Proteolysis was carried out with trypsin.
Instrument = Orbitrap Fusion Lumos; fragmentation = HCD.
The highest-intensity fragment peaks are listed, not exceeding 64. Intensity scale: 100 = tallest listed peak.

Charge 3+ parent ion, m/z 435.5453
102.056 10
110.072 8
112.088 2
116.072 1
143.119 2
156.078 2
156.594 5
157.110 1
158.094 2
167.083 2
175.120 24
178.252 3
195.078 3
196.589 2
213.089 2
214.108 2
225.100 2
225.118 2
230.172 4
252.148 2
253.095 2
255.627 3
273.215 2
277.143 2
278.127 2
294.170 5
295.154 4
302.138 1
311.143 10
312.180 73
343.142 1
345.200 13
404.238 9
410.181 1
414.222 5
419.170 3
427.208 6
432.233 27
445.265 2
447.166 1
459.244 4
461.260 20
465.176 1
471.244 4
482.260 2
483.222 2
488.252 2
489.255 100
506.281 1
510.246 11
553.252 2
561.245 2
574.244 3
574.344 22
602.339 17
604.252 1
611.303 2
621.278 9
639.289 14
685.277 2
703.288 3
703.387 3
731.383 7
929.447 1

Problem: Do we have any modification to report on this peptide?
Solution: Yes, this peptide carries a TMT 6/10/11-plex tag on the N-terminus and oxidation on M6.

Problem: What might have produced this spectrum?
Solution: [+229.1629]-DSGIEM[+15.9949]DHR
Match confidence: very high, 99%

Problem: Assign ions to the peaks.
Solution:
imm(E): 102.056
imm(H): 110.072
imm(R-17): 112.088
y2^2+: 156.594
y1-18: 157.110
y1-17: 158.094
y1: 175.120
y3^2+: 214.108
int DH-28: 225.100
intact tag: 230.172
int DH: 253.095
y2-18: 294.170
y2-17: 295.154
y2: 312.180
y5-18^2+: 343.142
b1: 345.200
a2: 404.238
y3-17: 410.181
b2-18: 414.222
y3: 427.208
b2: 432.233
a3: 461.260
b3-18: 471.244
b3: 489.255
y4-64: 510.246
y4: 574.244
a4: 574.344
b4: 602.339
y5-64: 639.289
y5-18: 685.277
y5: 703.288
a5: 703.387
b5: 731.383
b7-64: 929.447